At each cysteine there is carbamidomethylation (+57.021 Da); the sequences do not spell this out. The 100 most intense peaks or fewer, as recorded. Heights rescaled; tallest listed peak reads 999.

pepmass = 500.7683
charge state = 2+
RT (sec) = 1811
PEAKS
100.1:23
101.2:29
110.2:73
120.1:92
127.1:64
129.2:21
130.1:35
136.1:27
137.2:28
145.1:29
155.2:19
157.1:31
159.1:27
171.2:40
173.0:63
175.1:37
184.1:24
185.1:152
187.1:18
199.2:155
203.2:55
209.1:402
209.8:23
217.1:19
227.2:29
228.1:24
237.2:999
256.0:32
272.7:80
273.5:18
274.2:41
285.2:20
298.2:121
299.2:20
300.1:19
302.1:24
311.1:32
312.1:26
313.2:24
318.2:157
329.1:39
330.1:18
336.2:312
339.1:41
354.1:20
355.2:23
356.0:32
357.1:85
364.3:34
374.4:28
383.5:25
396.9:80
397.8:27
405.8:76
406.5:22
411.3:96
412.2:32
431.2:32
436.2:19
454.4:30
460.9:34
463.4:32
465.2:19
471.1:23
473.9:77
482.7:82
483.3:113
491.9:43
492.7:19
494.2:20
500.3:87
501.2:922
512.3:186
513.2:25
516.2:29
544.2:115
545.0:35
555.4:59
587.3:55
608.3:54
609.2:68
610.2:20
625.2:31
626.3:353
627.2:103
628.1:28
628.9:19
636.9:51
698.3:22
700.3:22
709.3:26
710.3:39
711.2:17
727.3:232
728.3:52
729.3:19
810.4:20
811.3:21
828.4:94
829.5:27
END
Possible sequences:
#1 GDTTNTILR(+10.01) - 99%
PTMs: a heavy SILAC label on R9; Calculated monoisotopic mass: 999.5224 Da; Matched intensity: 24%; Bond coverage: 7 of 8; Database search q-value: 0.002; Order not fixed by the main ion series: G1-D2
Matched peaks: {"145.1": "a2", "173.0": "b2", "185.1": "y1", "256.0": "b3-H2O", "298.2": "y2", "357.1": "b4-H2O", "411.3": "y3", "412.2": "y3 M+1", "471.1": "b5-H2O", "512.3": "y4", "513.2": "y4 M+1", "608.3": "y5-H2O", "626.3": "y5", "627.2": "y5 M+1", "709.3": "y6-H2O", "727.3": "y6", "728.3": "y6 M+1", "810.4": "y7-H2O", "828.4": "y7", "829.5": "y7 M+1"}

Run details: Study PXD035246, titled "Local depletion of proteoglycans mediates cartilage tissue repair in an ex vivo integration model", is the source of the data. Sampled organism(s): Sus scrofa domesticus. Recorded for this sample: material: articular cartilage explant; medium: SILAC DMEM with 10% dialyzed FBS, heavy arginine and lysine. Digestion of the proteins employed trypsin. Fragmentation: HCD; instrument: Orbitrap Fusion Lumos. MS2 resolution: low (0.5 m/z tolerance).